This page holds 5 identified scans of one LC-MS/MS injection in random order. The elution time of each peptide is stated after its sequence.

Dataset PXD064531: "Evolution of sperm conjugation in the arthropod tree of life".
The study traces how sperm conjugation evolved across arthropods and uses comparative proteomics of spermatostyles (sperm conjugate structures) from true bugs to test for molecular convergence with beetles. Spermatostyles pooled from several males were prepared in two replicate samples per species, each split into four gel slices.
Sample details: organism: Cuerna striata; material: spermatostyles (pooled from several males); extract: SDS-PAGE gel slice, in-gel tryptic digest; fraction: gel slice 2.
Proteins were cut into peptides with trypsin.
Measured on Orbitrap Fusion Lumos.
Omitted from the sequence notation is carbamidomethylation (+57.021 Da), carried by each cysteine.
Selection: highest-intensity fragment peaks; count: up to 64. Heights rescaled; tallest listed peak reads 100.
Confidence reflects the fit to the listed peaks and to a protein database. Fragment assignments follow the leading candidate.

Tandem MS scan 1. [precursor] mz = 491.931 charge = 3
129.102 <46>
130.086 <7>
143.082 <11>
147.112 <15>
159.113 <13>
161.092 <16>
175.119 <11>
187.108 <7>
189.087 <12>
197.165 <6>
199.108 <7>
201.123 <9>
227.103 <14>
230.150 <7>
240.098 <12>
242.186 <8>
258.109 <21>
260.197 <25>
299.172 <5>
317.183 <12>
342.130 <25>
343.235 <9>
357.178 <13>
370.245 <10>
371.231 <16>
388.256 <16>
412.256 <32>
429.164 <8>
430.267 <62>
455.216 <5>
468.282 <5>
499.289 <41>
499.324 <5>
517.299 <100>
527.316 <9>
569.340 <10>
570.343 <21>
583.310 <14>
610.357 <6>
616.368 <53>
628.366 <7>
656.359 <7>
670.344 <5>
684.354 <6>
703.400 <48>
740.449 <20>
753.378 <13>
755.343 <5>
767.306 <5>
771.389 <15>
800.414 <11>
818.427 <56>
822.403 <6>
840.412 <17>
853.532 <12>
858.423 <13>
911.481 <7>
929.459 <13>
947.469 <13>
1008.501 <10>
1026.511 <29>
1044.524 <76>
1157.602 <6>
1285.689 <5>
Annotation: y1-H2O+ = 129.102 | y1-NH3+ = 130.086 | y1+ = 147.112 | int SV-CO = 159.113 | a2+ = 161.092 | int SV = 187.108 | b2+ = 189.087 | int PE-CO = 199.108 | int PE = 227.103 | int TK = 230.150 | int EQ-H2O = 240.098 | y2-H2O+ = 242.186 | int EQ = 258.109 | y2+ = 260.197 | b3-H2O+ = 299.172 | b3+ = 317.183 | int PED = 342.130 | int TKL = 343.235 | int VEQ = 357.178 | y3-H2O+ = 370.245 | y3-NH3+ = 371.231 | y3+ = 388.256 | b4-H2O+ = 412.256 | int PEDS = 429.164 | b4+ = 430.267 | int LPED = 455.216 | int KLPE = 468.282 | y4-H2O+ = 499.289 | a5+ = 499.324 | y4+ = 517.299 | b5+ = 527.316 | y5+ = 616.368 | a6+ = 628.366 | b6+ = 656.359 | y6+ = 703.400 | b7-H2O+ = 753.378 | b7+ = 771.389 | y7-H2O+ = 800.414 | y7+ = 818.427 | b8-H2O+ = 840.412 | b8+ = 858.423 | y8-H2O+ = 929.459 | y8+ = 947.469 | y9-H2O+ = 1026.511 | y9+ = 1044.524 | y10+ = 1157.602
Best hit: STKLPEDSVEQLK
Match confidence: 99%
Eluted at 50.0 min

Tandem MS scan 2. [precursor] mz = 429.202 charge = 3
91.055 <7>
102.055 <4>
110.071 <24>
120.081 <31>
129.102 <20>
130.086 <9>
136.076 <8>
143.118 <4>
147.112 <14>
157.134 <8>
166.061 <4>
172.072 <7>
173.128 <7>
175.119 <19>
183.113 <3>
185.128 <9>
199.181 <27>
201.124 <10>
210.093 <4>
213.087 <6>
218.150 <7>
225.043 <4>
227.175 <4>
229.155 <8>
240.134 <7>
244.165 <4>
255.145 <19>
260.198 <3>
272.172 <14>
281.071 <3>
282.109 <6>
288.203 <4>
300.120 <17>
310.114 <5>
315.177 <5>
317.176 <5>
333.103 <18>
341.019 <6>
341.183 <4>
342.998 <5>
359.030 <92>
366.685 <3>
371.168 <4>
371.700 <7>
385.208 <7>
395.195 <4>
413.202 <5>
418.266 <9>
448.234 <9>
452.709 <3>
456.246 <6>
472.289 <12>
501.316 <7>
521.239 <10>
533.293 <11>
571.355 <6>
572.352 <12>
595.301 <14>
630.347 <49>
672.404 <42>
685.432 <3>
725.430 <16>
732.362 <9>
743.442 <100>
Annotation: Imm-H = 110.071 | Imm-F = 120.081 | y1+ = 175.119 | y2+ = 288.203 | y5++ = 366.685 | y3+ = 448.234 | y7++ = 452.709 | y8++ = 521.239 | y4+ = 595.301 | y5+ = 732.362
Best hit: FPHGDHFCLR
Match confidence: 99%
Eluted at 54.5 min

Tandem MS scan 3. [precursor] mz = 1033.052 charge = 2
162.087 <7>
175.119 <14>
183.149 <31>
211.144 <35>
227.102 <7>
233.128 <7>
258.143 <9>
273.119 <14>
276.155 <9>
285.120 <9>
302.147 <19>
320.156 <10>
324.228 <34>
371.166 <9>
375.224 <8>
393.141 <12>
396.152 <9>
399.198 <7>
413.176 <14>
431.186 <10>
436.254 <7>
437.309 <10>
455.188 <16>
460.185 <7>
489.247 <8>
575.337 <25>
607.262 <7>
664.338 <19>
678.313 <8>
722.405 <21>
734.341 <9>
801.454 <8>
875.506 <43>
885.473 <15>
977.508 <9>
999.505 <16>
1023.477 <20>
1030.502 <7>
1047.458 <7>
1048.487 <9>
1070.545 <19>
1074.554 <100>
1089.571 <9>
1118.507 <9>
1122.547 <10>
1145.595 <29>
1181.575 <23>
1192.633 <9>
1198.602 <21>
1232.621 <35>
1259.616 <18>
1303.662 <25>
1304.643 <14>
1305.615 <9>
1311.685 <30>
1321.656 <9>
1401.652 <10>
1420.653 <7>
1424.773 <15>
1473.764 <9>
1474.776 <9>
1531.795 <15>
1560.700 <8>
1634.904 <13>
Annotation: y2-H2O+ = 258.143 | int SGQ = 273.119 | y2+ = 276.155 | b4-H2O+ = 285.120 | int PIL = 324.228 | y3+ = 375.224 | b5-H2O+ = 413.176 | b5+ = 431.186 | int PILI = 437.309 | y5+ = 575.337 | y6+ = 722.405 | y7+ = 885.473 | y8+ = 999.505 | y9+ = 1070.545 | y10-NH3+ = 1181.575 | y10+ = 1198.602 | y11+ = 1311.685 | y12+ = 1424.773 | y14+ = 1634.904
Best hit: GTSGQPILIQANYFSLVEK
Match confidence: 99%
Eluted at 99.6 min

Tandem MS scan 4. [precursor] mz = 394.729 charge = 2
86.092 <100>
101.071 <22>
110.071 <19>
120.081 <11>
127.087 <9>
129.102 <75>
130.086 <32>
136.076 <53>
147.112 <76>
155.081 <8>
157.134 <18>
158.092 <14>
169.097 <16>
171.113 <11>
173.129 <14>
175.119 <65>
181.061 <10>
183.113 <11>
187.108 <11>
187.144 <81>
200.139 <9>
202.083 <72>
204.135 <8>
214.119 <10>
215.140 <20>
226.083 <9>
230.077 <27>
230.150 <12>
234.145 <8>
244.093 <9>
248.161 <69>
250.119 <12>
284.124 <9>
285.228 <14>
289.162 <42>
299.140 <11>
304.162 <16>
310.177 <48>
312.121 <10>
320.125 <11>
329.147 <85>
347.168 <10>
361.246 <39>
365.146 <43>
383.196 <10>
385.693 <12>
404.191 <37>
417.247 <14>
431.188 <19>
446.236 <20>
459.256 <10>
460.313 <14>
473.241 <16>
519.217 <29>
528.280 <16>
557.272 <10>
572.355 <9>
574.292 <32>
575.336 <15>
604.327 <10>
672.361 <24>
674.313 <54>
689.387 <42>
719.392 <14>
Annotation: y1-H2O+ = 129.102 | y1-NH3+ = 130.086 | y1+ = 147.112 | b2+ = 214.119 | y2-H2O+ = 230.150 | y2+ = 248.161 | b3-NH3+ = 312.121 | b3+ = 329.147 | y3+ = 361.246 | y4+ = 460.313 | y5+ = 575.336 | y6-NH3+ = 672.361 | y6+ = 689.387
Best hit: VNDVITK
Match confidence: 99%
Eluted at 32.1 min

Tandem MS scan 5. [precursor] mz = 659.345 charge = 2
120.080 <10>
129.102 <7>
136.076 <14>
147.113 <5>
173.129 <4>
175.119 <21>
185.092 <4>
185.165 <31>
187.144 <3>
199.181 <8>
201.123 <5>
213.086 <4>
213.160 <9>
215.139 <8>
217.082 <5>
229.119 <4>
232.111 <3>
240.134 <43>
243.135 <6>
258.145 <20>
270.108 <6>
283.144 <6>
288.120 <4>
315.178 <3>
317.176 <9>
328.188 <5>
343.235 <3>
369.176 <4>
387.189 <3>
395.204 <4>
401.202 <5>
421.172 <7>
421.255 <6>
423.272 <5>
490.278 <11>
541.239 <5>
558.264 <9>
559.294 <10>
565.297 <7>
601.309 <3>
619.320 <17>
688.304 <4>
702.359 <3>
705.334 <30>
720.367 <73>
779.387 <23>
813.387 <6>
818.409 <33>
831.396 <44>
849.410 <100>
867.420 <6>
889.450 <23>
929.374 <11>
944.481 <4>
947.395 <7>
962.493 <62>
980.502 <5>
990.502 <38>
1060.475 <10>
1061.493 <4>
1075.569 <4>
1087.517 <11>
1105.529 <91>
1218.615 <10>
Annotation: Imm-F = 120.080 | Imm-Y = 136.076 | y1+ = 175.119 | a2+ = 185.165 | int ID-CO = 201.123 | b2+ = 213.160 | int DT = 217.082 | int ID = 229.119 | int DTA-H2O = 270.108 | int DTA = 288.120 | b3+ = 328.188 | y3+ = 395.204 | y6-NH3++ = 401.202 | y4-NH3+ = 541.239 | y4+ = 558.264 | y5-NH3+ = 688.304 | y5+ = 705.334 | y6+ = 818.409 | y7+ = 889.450 | b9-H2O+ = 962.493 | b9+ = 980.502 | y8+ = 990.502 | y9-H2O+ = 1087.517 | y9+ = 1105.529 | y10+ = 1218.615
Best hit: VIDTAIFYGYR
Match confidence: 99%
Eluted at 84.3 min